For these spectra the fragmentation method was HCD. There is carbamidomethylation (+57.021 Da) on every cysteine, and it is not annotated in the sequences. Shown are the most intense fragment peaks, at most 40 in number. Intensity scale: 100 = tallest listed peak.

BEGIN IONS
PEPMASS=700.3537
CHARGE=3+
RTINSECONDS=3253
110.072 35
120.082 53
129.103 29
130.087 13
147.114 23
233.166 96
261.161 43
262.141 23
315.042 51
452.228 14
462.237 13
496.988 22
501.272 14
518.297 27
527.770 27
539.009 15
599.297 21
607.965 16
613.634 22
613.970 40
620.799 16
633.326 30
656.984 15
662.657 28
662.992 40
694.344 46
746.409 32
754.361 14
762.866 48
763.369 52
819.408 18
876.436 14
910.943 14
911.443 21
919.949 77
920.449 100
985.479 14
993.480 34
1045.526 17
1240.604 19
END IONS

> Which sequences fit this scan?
{"IFSNLHFADNGHLDQKDK": "99%"}

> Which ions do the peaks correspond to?
ion	m/z
imm H	110.072
imm F	120.082
y1-18	129.103
y1-17	130.087
y1	147.114
a2	233.166
b2	261.161
y2	262.141
internal SNLH	452.228
b4	462.237
y4-17	501.272
y4	518.297
y9^2	527.770
y16^3	613.634
y16^3 isotope	613.970
y11^2	620.799
y5	633.326
y17^3	662.657
y17^3 isotope	662.992
y12^2	694.344
y6	746.409
y13-17^2	754.361
y13^2	762.866
y13^2 isotope	763.369
y14^2	819.408
y15^2	876.436
b16-17^2	910.943
y16-17^2	911.443
y16^2	919.949
y16^2 isotope	920.449
y17^2	993.480
b9	1045.526
y11	1240.604